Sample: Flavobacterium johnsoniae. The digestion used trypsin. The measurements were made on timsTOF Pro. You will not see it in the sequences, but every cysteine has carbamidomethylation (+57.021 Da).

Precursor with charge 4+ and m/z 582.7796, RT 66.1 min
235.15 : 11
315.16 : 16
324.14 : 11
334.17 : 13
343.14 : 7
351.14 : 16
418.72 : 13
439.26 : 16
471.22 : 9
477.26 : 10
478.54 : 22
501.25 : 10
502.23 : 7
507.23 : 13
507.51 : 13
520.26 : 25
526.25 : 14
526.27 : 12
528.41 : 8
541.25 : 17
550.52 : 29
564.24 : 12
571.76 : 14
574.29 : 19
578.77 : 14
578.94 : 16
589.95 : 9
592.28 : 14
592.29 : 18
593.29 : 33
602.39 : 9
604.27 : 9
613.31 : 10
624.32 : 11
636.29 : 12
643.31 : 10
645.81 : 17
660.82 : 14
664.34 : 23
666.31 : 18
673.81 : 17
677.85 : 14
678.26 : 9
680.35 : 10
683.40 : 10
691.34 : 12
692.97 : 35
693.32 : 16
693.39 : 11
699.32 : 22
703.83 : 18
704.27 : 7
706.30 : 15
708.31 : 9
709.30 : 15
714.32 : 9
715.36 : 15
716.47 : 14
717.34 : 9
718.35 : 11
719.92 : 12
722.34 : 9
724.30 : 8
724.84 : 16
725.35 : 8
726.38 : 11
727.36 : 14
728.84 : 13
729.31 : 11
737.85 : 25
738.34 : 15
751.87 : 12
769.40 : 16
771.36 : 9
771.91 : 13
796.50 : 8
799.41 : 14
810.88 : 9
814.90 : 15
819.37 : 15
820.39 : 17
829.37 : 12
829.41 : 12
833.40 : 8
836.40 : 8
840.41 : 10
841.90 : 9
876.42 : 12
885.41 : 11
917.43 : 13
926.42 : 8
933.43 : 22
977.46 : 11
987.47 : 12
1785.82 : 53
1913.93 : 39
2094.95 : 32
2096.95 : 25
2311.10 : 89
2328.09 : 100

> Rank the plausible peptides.
EGDLKEFWHFGQYVDKDSK, 99%

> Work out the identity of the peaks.
  477.26 y4
  592.29 y5
  520.26 y9++
  1785.82 y14
  1913.93 y15
  507.51 y16++++
  550.52 y18++++
  571.76 b9++
  673.81 b11++
  737.85 b12++
  819.37 b13++
  926.42 b15++
  2094.95 b17
  574.29 y5-H2O
  820.39 y13-NH3++
  526.25 b5-NH3
  987.47 b8-H2O
  636.29 b10-H2O++
  728.84 b12-H2O++
  917.43 b15-H2O++
  2328.09 p